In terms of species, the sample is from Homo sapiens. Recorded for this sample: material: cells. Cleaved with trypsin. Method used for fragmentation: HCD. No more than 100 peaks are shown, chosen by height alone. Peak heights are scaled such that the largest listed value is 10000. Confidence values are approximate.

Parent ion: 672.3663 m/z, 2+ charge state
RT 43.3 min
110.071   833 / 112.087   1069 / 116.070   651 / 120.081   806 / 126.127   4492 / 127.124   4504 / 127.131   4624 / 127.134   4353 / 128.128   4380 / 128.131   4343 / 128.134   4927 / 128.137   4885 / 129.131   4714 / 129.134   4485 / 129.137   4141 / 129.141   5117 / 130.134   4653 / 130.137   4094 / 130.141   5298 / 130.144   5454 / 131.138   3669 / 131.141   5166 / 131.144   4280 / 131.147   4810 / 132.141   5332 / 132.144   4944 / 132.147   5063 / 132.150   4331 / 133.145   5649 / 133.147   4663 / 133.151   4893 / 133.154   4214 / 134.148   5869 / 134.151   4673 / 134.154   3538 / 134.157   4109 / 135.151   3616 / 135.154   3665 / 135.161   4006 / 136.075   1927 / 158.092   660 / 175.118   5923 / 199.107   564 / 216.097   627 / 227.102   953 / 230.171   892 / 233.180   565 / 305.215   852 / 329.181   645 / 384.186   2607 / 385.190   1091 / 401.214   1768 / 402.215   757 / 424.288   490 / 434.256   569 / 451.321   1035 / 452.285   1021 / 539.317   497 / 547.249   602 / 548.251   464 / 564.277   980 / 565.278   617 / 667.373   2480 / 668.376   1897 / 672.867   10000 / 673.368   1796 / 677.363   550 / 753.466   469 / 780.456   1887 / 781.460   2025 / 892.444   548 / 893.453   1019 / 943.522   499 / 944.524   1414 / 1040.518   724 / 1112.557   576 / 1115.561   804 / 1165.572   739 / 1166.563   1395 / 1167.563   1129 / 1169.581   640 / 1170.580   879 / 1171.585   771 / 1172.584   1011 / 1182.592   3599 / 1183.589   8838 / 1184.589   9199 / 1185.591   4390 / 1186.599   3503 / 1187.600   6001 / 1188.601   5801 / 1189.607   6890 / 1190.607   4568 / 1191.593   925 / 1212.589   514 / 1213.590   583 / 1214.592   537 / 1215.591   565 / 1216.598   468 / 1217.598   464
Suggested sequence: (tmtpro)-FSQLYPER, 0.99
Calculated mass: 1342.7206 Da; Bonds covered: 6 of 7; From protein: Lanosterol synthase (LSS, P48449); Location: 719-726; Stretches of unproven order: P6-E7
Peak assignments:
mz,ion
112.087,imm(R-NH3)
120.081,imm(F)
126.127,tag reporter
127.124,tag reporter
127.131,tag reporter
127.134,tag reporter
128.128,tag reporter
128.131,tag reporter
128.134,tag reporter
128.137,tag reporter
129.131,tag reporter
129.134,tag reporter
129.137,tag reporter
129.141,tag reporter
130.134,tag reporter
130.137,tag reporter
130.141,tag reporter
130.144,tag reporter
131.138,tag reporter
131.141,tag reporter
131.144,tag reporter
131.147,tag reporter
132.141,tag reporter
132.144,tag reporter
132.147,tag reporter
132.150,tag reporter
133.145,tag reporter
133.147,tag reporter
133.151,tag reporter
133.154,tag reporter
134.148,tag reporter
134.151,tag reporter
134.154,tag reporter
134.157,tag reporter
135.151,tag reporter
135.154,tag reporter
135.161,tag reporter
136.075,imm(Y)
158.092,y1-NH3+
175.118,y1+
305.215,tag ion
329.181,internal-SQL
384.186,y3-NH3+
385.190,y3-NH3+ M+1
401.214,y3+
402.215,y3+ M+1
424.288,a1+
452.285,b1+
539.317,b2+
547.249,y4-NH3+
564.277,y4+
565.278,y4+ M+1
667.373,b3+
668.376,b3+ M+1
677.363,y5+
780.456,b4+
892.444,y7+
943.522,b5+